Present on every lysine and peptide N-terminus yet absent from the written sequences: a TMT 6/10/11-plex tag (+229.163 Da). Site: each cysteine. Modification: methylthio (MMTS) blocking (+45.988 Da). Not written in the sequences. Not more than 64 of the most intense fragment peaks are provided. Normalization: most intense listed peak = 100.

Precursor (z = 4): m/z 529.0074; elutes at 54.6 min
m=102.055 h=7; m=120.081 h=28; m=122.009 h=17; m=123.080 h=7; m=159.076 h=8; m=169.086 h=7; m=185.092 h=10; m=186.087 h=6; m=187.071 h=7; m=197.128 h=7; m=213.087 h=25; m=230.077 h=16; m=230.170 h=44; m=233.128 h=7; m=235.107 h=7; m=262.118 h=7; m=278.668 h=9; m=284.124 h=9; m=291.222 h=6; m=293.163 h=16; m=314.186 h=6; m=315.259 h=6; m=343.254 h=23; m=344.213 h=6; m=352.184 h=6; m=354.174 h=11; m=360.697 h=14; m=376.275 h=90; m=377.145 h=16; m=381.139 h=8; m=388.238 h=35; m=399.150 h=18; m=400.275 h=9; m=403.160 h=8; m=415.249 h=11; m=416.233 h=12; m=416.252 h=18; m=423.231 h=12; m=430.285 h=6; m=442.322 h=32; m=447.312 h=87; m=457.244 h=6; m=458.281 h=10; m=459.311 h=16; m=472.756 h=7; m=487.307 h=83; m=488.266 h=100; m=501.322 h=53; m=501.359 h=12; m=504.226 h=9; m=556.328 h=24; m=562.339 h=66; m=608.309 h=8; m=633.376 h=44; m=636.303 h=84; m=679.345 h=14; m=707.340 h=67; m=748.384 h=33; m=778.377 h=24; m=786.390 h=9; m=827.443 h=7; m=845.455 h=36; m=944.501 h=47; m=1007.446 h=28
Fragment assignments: 376.275 y(1) | 447.312 y(2) | 562.339 y(3) | 633.376 y(4) | 845.455 y(6) | 423.231 y(6)(2+) | 388.238 b(2) | 487.307 b(3) | 636.303 b(4) | 707.340 b(5) | 778.377 b(6) | 1007.446 b(8) | 430.285 y(2)-NH3 | 827.443 y(6)-H2O | 459.311 a(3) | 608.309 a(4) | 679.345 a(5) | 159.076 int. DA-CO | 185.092 int. PD-CO | 186.087 int. AN | 187.071 int. DA | 213.087 int. PD | 230.077 int. ND | 262.118 int. FN | 284.124 int. PDA | 377.145 int. NDF | 399.150 int. PDAD | 120.081 imm. F | 230.170 cleaved tag
Candidates, best first:
* GTVCAANDFNPDADAK (prob. 0.99)
PTMs: only the fixed ones; Molecular formula: C83[13C]8H143N21[15N]2O30S2; Calculated monoisotopic mass: 2112.0022 Da; Error: -0.8 ppm; Explained intensity: 61%; Cleavages seen: 11 of 15; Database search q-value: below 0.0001; Observed mass: 2112.000 Da

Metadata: Species: Mus musculus. Conditions of this sample: strain: C57BL/6J; material: quadriceps muscle; extract: TiO2 phosphopeptide enrichment (acetyl-lysine flow-through); sex: female; mixed groups: young, aged, aged + Corylin, pooled reference. Proteins were digested with trypsin. Acquisition was done on Orbitrap Fusion Lumos.